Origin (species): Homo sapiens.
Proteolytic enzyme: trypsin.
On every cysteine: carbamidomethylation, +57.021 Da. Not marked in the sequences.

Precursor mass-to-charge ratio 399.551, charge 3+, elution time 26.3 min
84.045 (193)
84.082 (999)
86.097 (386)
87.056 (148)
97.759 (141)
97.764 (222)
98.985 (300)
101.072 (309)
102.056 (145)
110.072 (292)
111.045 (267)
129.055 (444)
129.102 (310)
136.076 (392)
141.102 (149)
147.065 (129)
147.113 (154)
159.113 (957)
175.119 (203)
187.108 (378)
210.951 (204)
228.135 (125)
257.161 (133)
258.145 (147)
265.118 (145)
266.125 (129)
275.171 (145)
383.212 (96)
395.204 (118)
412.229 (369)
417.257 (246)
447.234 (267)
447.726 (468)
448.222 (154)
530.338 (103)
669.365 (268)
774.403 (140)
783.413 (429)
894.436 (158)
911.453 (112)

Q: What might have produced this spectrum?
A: {"VSVQNGSIHQK": "very high, 99%"}

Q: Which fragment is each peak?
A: [(84.045, "Q-NH3 immonium"), (84.082, "K-NH3 immonium"), (86.097, "L/I immonium"), (87.056, "N immonium"), (101.072, "Q immonium"), (110.072, "H immonium"), (129.102, "y1-H2O"), (147.113, "y1"), (159.113, "a2"), (187.108, "b2"), (228.135, "internal-VQ"), (257.161, "y2-H2O"), (258.145, "y2-NH3"), (266.125, "internal-HQ"), (275.171, "y2"), (395.204, "y3-NH3"), (412.229, "y3"), (447.234, "y8-H2O 2+"), (447.726, "y8-NH3 2+"), (669.365, "y6"), (783.413, "y7"), (894.436, "y8-NH3")]

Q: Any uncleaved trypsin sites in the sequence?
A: None were missed.

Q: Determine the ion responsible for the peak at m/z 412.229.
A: The peak at m/z 412.229 is the ion y3, which here means the last 3 residues (HQK), charge 1+.

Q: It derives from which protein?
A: YTH domain-containing family protein 3 (YTHDF3, Q7Z739), residues 17 to 27.